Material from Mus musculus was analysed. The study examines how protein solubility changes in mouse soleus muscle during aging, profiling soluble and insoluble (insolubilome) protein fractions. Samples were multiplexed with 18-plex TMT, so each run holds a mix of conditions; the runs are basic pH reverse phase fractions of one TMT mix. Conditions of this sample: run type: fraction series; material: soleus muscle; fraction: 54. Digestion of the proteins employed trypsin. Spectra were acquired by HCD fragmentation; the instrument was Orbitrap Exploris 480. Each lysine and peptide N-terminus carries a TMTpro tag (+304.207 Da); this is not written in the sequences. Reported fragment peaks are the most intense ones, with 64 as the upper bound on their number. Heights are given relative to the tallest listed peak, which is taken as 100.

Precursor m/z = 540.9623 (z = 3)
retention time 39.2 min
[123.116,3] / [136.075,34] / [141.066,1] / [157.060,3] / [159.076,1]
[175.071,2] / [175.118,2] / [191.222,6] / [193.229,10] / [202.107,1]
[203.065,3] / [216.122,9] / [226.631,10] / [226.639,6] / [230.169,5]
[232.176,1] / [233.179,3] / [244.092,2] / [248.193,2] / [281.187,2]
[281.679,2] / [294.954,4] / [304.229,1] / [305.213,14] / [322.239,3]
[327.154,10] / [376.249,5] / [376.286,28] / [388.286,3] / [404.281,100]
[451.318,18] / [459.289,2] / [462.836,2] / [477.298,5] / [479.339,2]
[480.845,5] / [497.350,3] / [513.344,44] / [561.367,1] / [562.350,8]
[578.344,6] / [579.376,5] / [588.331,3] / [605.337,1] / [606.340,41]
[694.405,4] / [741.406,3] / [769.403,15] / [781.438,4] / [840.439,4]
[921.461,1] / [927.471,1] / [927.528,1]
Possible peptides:
#1 ATEYASDQK | very strong
Chemical formula: C58[13C]14H115N13[15N]4O24; Intensity explained: 39%; Bonds covered: 8 of 8; Protein's organism: Mus musculus; Neutral mass: 1619.865 Da; Residues whose order the peaks leave open: none
Fragment ions: 606.34 -> b(3) | 136.08 -> Imm-Y | 451.32 -> y(1) | 769.40 -> b(4) | 305.21 -> whole tag | 562.35 -> y(2)-NH3 | 578.34 -> a(3) | 477.30 -> b(2) | 579.38 -> y(2) | 376.25 -> b(1) | 781.44 -> y(4) | 840.44 -> b(5) | 694.41 -> y(3) | 741.41 -> a(4) | 588.33 -> b(3)-H2O | 281.68 -> y(2)-NH3^2+ | 459.29 -> b(2)-H2O | 927.47 -> b(6) | 561.37 -> y(2)-H2O